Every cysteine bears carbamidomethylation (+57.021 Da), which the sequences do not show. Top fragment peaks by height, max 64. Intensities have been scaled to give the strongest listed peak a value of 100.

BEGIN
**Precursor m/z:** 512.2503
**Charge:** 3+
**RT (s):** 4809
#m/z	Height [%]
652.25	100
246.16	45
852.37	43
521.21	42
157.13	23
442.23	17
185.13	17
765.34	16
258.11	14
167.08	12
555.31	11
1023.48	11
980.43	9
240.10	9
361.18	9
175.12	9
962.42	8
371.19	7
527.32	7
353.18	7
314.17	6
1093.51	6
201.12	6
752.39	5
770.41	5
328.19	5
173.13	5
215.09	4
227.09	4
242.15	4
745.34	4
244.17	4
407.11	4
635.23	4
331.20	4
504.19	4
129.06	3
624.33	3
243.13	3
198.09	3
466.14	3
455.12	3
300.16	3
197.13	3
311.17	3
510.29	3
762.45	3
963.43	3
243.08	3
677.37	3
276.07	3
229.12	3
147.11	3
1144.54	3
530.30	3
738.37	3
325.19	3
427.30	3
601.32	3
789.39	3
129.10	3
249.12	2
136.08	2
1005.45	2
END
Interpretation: ALEQIQSIMCDAR (prob. 99%)
PTMs: only the fixed ones; Explained intensity: 79%; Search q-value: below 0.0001; From protein: Uncharacterized protein (g.33526, A0A1B6EZ02); Protein positions: 260-272
Explained peaks:
157.13,a2
173.13,int SI-CO
175.12,y1
185.13,b2
201.12,int SI
240.10,int EQ-H2O
242.15,int QI
243.13,int LE
246.16,y2
258.11,int EQ
276.07,int CD
314.17,b3
353.18,int LEQ-H2O
361.18,y3
371.19,int LEQ
407.11,int MCD
442.23,b4
504.19,y4-NH3
521.21,y4
527.32,a5
555.31,b5
635.23,y5-NH3
652.25,y5
752.39,b7-H2O
765.34,y6
770.41,b7
852.37,y7
962.42,y8-H2O
980.43,y8
1093.51,y9

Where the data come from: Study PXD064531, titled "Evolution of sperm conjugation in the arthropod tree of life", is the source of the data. Sample conditions: organism: Cuerna striata; material: spermatostyles (pooled from several males); extract: SDS-PAGE gel slice, in-gel tryptic digest; fraction: gel slice 3. Proteins were digested with trypsin. Instrument for these spectra: Orbitrap Fusion Lumos.